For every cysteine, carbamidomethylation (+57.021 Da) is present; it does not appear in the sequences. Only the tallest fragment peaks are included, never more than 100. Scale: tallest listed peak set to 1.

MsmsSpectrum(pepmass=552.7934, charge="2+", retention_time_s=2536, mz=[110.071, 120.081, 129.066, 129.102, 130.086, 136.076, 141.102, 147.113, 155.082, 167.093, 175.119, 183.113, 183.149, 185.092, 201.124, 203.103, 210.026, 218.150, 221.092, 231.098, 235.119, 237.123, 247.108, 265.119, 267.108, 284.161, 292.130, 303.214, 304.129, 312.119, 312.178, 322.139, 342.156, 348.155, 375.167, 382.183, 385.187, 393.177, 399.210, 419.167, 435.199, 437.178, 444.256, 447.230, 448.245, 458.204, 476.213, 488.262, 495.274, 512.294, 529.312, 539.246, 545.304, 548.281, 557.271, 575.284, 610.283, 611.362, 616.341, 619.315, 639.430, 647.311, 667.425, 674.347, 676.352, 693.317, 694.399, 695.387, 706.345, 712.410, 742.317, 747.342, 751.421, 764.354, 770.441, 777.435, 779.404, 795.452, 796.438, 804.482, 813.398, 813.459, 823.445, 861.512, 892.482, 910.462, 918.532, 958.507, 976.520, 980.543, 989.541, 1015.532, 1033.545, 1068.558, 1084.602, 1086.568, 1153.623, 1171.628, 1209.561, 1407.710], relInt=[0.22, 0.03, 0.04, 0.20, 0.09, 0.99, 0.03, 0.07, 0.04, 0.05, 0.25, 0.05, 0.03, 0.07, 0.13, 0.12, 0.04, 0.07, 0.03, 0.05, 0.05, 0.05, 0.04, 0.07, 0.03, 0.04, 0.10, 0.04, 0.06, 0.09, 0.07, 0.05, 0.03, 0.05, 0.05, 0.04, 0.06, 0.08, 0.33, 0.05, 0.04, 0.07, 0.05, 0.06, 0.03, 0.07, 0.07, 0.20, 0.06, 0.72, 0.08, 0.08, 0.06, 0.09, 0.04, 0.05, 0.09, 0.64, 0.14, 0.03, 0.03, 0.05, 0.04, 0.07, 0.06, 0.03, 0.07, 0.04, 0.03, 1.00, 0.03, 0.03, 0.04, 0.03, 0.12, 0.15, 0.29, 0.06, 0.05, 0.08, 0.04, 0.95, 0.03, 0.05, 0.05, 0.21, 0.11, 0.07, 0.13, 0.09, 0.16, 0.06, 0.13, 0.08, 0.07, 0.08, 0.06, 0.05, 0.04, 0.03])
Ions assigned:
ion	m/z
y1	175.119
y2	312.178
y3	399.210
y4	512.294
y5	611.362
y6	712.410
y7	813.459
y8	976.520
y9	1033.545
b2	129.066
b3	292.130
b4	393.177
y3-NH3	382.183
y6-H2O	694.399
y6-NH3	695.387
y7-H2O	795.452
y7-NH3	796.438
y8-H2O	958.507
y9-H2O	1015.532
b4-H2O	375.167
b5-H2O	476.213
b6-H2O	575.284
internal-TV-H2O	183.113
internal-TT-H2O	185.092
internal-TV	201.124
internal-TT	203.103
internal-GY	221.092
internal-YT-CO	237.123
internal-YT-H2O	247.108
internal-YT	265.119
internal-GYT-H2O	304.129
internal-GYT	322.139
imm(H)	110.071
imm(Y)	136.076
Top candidate: AGYTTVISHR
P(correct): 0.99
Alternatives: none in contention
Modifications: none
Monoisotopic mass: 1103.5724 Da
Mass error: -0.1 ppm
Cleavages seen: 9 of 9
Neutral mass: 1103.572 Da
Stretches of unproven order: none

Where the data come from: Protease for the digest: trypsin. The mass spectrometer was Orbitrap Exploris 480.